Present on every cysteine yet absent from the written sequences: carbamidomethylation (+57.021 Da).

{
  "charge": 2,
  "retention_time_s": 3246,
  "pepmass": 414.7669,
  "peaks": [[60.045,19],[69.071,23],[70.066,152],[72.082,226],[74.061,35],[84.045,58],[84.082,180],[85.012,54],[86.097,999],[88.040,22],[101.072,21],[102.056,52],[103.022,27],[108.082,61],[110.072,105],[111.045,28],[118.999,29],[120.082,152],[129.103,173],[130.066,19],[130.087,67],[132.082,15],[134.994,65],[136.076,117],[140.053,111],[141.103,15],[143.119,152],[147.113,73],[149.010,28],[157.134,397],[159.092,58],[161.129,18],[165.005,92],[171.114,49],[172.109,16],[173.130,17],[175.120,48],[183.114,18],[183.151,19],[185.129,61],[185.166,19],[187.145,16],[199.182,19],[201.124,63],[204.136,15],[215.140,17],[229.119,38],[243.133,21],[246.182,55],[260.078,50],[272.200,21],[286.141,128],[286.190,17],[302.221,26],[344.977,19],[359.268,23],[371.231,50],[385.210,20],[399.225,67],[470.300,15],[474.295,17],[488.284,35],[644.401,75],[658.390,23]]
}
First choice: ALGIDLVK (98%)
PTMs: none
Precursor mass error: +9.2 ppm
Matched intensity: 61%
Backbone bonds with an ion: 5 of 7
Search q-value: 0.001
Protein: Glycine--tRNA ligase alpha subunit (GlyQ, Q1PZM0)
Protein's organism: Kuenenia stuttgartiensis
Peak labels: 72.082 (V immonium) | 84.082 (K-NH3 immonium) | 86.097 (L/I immonium) | 88.040 (D immonium) | 129.103 (y1-H2O) | 130.087 (y1-NH3) | 143.119 (int. LG-CO) | 147.113 (y1) | 157.134 (a2) | 171.114 (int. LG) | 185.129 (b2) | 201.124 (int. ID-CO) | 229.119 (int. ID) | 246.182 (y2) | 286.141 (int. GID) | 359.268 (y3) | 399.225 (int. LGID) | 474.295 (y4) | 644.401 (y6)

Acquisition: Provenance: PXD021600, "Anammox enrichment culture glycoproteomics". The study covers Candidatus Kuenenia stuttgartensis and Candidatus Brocadia sapporoensis. The sample: material: enrichment culture biomass. Digestion: trypsin. These are HCD spectra acquired on Q Exactive.